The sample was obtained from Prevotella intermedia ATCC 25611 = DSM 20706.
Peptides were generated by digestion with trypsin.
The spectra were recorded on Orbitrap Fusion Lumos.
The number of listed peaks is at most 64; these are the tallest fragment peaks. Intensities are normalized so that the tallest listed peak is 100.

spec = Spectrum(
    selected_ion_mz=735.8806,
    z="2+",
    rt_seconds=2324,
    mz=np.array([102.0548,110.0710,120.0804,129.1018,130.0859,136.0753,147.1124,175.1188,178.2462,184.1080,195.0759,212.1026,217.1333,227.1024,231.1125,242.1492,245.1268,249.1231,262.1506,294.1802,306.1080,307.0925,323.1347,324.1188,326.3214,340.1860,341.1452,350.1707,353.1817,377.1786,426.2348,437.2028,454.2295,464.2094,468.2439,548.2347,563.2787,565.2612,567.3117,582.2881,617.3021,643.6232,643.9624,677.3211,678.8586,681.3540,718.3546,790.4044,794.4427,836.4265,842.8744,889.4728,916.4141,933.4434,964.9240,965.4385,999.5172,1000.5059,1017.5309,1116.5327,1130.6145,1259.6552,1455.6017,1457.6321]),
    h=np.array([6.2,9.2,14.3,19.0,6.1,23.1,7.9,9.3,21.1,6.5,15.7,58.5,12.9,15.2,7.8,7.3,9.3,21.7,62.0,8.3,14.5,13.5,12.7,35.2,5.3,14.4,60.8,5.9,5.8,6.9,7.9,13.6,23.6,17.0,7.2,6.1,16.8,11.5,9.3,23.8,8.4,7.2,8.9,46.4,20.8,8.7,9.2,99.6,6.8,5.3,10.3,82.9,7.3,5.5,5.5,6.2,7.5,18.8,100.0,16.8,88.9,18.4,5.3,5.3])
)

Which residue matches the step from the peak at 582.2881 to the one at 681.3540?
Measured gap 99.0659 versus residue mass 99.0684: a match to valine (V).

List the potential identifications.
NPELQVLNVSDSR
P(correct): 0.99
Not ruled out: -

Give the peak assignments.
102.0548: Imm-E, 175.1188: y1, 184.1080: a2, 195.0759: b2-NH3, 212.1026: b2, 227.1024: int PE, 242.1492: int LQ, 245.1268: y2-NH3, 262.1506: y2, 323.1347: b3-H2O, 324.1188: b3-NH3, 340.1860: int PEL, 341.1452: b3, 377.1786: y3, 426.2348: a4, 437.2028: b4-NH3, 454.2295: b4, 464.2094: y4, 468.2439: int PELQ, 563.2787: y5, 565.2612: b5-NH3, 567.3117: int PELQV, 582.2881: b5, 677.3211: y6, 678.8586: y12²⁺, 681.3540: b6, 790.4044: y7, 794.4427: b7, 889.4728: y8, 999.5172: y9-H2O, 1000.5059: y9-NH3, 1017.5309: y9, 1130.6145: y10, 1259.6552: y11

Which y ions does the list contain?
y1, y2, y3, y4, y5, y6, y7, y8, y9, y10, y11 and y12.

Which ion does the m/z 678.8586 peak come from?
Assignment for m/z 678.8586: y12²⁺, i.e. the last 12 residues (PELQVLNVSDSR), charge 2+.

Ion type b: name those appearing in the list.
b2, b3, b4, b5, b6 and b7.